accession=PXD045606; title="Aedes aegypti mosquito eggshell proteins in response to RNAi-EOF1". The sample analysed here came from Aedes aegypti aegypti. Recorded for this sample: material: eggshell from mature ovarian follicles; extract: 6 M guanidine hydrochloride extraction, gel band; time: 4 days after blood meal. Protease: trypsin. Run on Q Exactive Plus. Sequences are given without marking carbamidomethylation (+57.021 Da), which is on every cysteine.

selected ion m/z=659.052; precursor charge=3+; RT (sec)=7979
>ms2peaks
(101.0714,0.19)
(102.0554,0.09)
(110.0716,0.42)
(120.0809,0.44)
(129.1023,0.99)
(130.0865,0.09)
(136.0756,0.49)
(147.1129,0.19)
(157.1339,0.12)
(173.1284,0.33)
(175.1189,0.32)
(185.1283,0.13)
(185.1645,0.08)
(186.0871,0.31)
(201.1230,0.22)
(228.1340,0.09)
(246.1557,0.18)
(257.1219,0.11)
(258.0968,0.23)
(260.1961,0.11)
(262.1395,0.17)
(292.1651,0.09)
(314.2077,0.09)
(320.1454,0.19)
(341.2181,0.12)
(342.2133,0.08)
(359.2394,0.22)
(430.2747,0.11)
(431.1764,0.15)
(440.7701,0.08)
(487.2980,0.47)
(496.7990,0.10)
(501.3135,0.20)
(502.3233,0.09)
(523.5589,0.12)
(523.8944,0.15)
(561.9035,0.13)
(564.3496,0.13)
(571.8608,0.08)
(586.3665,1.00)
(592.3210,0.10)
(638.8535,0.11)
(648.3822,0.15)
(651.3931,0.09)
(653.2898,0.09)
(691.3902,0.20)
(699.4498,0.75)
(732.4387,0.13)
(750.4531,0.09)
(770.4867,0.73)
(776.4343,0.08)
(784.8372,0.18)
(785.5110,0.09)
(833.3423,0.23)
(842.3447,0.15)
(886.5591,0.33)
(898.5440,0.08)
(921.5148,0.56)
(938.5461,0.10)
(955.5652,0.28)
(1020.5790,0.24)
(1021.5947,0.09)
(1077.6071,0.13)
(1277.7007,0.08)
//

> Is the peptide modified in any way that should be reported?
No modifications to list.

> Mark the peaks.
101.0714 (Q immonium), 110.0716 (H immonium), 157.1339 (int(AI-CO)), 173.1284 (a(2)), 175.1189 (y(1)), 185.1283 (int(AI)), 186.0871 (int(GQ)), 201.1230 (b(2)), 228.1340 (int(VQ)), 246.1557 (y(2)), 257.1219 (int(GQA)), 314.2077 (b(3)), 341.2181 (int(IVQ)), 342.2133 (y(3)-NH3), 359.2394 (y(3)), 487.2980 (y(4)), 564.3496 (b(5)), 586.3665 (y(5)), 638.8535 (b(14)^2+), 699.4498 (y(6)), 732.4387 (b(7)-H2O), 750.4531 (b(7)), 770.4867 (y(7)), 898.5440 (y(8)), 921.5148 (b(10)), 938.5461 (y(9)-NH3), 955.5652 (y(9)), 1020.5790 (b(11)), 1077.6071 (b(12))

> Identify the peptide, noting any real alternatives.
SILLHSVGGGVGQAIVQLAR (confidence 0.99)

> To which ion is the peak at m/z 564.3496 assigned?
The peak at m/z 564.3496 is b(5): the first 5 residues (SILLH), charge 1+.

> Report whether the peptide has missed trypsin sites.
None present.

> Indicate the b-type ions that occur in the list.
b2, b3, b5, b7, b10, b11, b12 and b14.